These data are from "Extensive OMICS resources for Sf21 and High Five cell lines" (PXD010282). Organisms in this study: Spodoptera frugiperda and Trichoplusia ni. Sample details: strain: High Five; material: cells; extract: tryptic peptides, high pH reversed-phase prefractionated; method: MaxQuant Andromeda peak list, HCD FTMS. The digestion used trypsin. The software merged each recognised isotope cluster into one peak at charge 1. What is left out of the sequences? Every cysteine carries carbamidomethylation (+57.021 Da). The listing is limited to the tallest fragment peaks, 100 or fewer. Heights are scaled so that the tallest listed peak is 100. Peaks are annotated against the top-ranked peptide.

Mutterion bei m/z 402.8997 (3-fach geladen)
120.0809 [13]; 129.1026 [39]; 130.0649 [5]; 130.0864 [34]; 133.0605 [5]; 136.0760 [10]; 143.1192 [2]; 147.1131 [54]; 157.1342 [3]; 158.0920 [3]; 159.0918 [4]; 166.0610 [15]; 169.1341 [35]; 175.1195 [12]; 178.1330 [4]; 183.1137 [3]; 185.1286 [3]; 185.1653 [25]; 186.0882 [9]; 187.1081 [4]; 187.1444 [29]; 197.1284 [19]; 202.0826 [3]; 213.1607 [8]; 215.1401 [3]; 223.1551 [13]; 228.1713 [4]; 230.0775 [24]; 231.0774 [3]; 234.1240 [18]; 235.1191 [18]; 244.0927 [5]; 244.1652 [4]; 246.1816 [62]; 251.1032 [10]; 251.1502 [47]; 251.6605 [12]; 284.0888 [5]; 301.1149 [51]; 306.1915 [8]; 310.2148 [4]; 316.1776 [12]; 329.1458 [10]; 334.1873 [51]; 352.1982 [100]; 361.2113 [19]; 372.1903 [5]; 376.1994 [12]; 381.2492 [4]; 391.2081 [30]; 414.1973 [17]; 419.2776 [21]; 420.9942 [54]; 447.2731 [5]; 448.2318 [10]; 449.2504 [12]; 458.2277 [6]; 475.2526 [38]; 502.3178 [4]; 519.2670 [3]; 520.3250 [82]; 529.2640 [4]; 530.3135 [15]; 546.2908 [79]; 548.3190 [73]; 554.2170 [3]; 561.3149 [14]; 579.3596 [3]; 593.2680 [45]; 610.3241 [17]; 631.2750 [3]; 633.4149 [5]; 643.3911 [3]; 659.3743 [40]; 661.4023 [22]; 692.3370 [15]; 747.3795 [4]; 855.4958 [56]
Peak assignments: 147.11 = y1, 246.18 = y2, 361.21 = y3, 475.25 = y4, 546.29 = y5, 659.37 = y6, 855.50 = y8, 215.14 = b2, 352.20 = b3, 449.25 = b4, 548.32 = b5, 661.40 = b6, 129.10 = y1-H2O, 130.09 = y1-NH3, 228.17 = y2-H2O, 458.23 = y4-NH3, 529.26 = y5-NH3, 197.13 = b2-H2O, 334.19 = b3-H2O, 530.31 = b5-H2O, 643.39 = b6-H2O, 187.14 = a2, 520.33 = a5, 157.13 = int(LA-CO), 158.09 = int(AN-CO), 185.13 = int(LA), 185.17 = int(VL-CO), 186.09 = int(AN), 202.08 = int(ND-CO), 213.16 = int(VL), 223.16 = int(LH-CO), 230.08 = int(ND), 235.12 = int(HP), 251.15 = int(LH), 301.11 = int(AND), 310.21 = int(PVL), 329.15 = int(NDV), 381.25 = int(PVLA), 414.20 = int(LAND), 447.27 = int(LHPV), 610.32 = int(PVLAND)
Matches:
1. TLHPVLANDVK (prob. 99%)
Chemical formula: C54H91N15O16
Monoisotopic mass: 1205.6768 Da
Precursor mass error: +0.4 ppm
Share of listed intensity explained: 73%
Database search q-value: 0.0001
Source protein: Aminopeptidase (LOC113497103, A0A7E5VVH8)
Organism: Trichoplusia ni
Neutral mass: 1205.677 Da